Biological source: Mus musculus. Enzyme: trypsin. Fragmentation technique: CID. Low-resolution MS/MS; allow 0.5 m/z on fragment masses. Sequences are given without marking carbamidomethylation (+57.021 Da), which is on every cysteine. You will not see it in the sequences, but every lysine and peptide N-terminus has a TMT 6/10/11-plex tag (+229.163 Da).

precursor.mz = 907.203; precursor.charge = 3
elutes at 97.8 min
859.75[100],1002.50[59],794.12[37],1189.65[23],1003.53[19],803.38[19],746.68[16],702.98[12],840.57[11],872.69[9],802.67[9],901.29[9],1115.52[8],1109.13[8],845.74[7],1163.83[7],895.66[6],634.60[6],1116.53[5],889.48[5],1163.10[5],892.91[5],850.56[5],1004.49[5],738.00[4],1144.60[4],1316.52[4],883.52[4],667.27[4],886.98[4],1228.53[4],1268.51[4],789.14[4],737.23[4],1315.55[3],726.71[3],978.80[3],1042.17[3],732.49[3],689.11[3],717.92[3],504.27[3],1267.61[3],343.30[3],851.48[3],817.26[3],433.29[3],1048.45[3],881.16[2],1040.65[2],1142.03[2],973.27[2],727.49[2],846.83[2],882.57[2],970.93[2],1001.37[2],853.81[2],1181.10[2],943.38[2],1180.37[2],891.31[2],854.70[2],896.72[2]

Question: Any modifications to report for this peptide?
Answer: None to report.

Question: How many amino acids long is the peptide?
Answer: A total of 21 residues.

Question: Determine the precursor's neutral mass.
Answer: 2718.587 Da, calculated as (m/z − 1.00728) × 3.

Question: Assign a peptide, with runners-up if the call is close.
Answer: IPLNPYLNLHSLLPSSNLAGK [firm]

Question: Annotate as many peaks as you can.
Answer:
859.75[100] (b13++),1002.50[59] (y8),794.12[37] (b12-H2O++),1189.65[23] (y20++),1003.53[19] (y8 M+1),803.38[19] (b12++),746.68[16] (b11++),702.98[12] (b10++),840.57[11] (y14++),872.69[9] (n/a),802.67[9] (n/a),901.29[9] (parent-H2O+++),1115.52[8] (y9),1109.13[8] (n/a),845.74[7] (n/a),1163.83[7] (n/a),895.66[6] (n/a),634.60[6] (n/a),1116.53[5] (y9 M+1),889.48[5] (n/a),1163.10[5] (n/a),892.91[5] (n/a),850.56[5] (n/a),1004.49[5] (n/a),738.00[4] (n/a),1144.60[4] (n/a),1316.52[4] (n/a),883.52[4] (n/a),667.27[4] (n/a),886.98[4] (n/a),1228.53[4] (n/a),1268.51[4] (n/a),789.14[4] (n/a),737.23[4] (n/a),1315.55[3] (n/a),726.71[3] (n/a),978.80[3] (y16++),1042.17[3] (n/a),732.49[3] (n/a),689.11[3] (n/a),717.92[3] (n/a),504.27[3] (y3),1267.61[3] (n/a),343.30[3] (b1),851.48[3] (n/a),817.26[3] (n/a),433.29[3] (y2),1048.45[3] (n/a),881.16[2] (n/a),1040.65[2] (b7),1142.03[2] (n/a),973.27[2] (n/a),727.49[2] (n/a),846.83[2] (n/a),882.57[2] (n/a),970.93[2] (n/a),1001.37[2] (n/a),853.81[2] (n/a),1181.10[2] (n/a),943.38[2] (n/a),1180.37[2] (n/a),891.31[2] (n/a),854.70[2] (n/a),896.72[2] (n/a)